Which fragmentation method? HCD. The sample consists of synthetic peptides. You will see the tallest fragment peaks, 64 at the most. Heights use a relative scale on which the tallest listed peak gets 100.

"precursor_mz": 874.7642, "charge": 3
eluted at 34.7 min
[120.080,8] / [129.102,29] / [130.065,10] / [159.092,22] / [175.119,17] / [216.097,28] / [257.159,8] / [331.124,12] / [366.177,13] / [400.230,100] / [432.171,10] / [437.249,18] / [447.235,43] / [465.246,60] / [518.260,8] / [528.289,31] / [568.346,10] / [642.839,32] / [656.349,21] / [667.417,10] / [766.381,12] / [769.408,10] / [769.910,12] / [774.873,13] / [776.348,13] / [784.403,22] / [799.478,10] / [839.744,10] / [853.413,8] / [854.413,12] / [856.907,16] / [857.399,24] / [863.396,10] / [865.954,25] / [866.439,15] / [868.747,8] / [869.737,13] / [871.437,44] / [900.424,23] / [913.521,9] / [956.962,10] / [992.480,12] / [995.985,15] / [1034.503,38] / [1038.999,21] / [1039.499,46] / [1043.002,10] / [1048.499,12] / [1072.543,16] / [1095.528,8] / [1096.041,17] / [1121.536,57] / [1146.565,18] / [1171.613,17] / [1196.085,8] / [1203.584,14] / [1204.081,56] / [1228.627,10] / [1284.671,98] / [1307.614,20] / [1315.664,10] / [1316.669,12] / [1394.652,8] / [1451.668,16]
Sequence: AGKPTLVC(+57.02)SSAVGSWSYSQQQPQR
How sure: very high, 99%
Could also be: none
Formula: C112H176N34O37S; Precursor mass error: +2.0 ppm; Observed mass: 2621.271 Da
Annotation:
- y(1), 175.119
- y(3), 400.230
- y(4), 528.289
- y(5), 656.349
- y(6), 784.403
- y(7), 871.437
- y(8), 1034.503
- y(9), 1121.536
- y(10), 1307.614
- y(11), 1394.652
- y(12), 1451.668
- b(3), 257.159
- b(6), 568.346
- b(7), 667.417
- b(11), 1072.543
- b(12), 1171.613
- b(13), 1228.627
- b(14), 1315.664
- y(7)-NH3, 854.413
- b(3)-H2O++, 120.080
- b(5)-H2O, 437.249
- b(20)-H2O++, 1038.999
- int(SQ), 216.097
- W immonium, 159.092
- b(20)-H2O++ 13C, 1039.499
- b(14) 13C, 1316.669